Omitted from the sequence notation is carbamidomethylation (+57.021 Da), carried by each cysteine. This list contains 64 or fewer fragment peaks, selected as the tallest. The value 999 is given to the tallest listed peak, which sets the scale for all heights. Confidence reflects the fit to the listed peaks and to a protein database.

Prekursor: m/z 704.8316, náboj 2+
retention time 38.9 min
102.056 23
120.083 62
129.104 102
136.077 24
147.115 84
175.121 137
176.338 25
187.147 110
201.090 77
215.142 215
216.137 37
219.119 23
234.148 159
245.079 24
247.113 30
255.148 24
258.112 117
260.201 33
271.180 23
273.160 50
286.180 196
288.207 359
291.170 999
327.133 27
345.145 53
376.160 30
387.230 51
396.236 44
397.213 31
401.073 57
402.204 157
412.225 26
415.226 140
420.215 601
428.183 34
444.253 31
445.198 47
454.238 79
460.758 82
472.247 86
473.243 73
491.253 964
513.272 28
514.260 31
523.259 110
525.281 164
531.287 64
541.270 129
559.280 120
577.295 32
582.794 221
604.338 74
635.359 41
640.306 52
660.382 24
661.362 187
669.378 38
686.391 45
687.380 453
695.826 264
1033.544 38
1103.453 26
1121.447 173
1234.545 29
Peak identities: 102.056 = a1+, 120.083 = F immonium, 175.121 = y1+, 245.079 = b2+, 271.180 = y2-NH3+, 288.207 = y2+, 387.230 = y6-H2O++, 396.236 = y6++, 460.758 = y7++, 525.281 = y8++, 582.794 = y9++, 635.359 = y5+, 640.306 = y10++, 695.826 = p-H2O++, 1103.453 = b9-H2O+, 1121.447 = b9+, 1234.545 = b10+
Peptide: EDDEERFAELR
Certainty: 0.99
Modified residues: none
Formula: C58H89N17O24
Monoisotopic mass: 1407.6266 Da
Error: +15.6 ppm
Protein match: Glutaredoxin (BTBSAS_140013, A0A1D2K7X3)
Protein positions: 41-51
Taxon: Brochothrix thermosphacta
Precursor neutral mass: 1407.649 Da
Stretches of unproven order: F7-E9

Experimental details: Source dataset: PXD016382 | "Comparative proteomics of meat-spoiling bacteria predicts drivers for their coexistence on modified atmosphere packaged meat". Sample details: material: bacterial cells; medium: meat simulation medium; time: exponential growth phase. The proteins underwent trypsin digestion. Fragmentation: HCD; instrument: Q Exactive HF-X.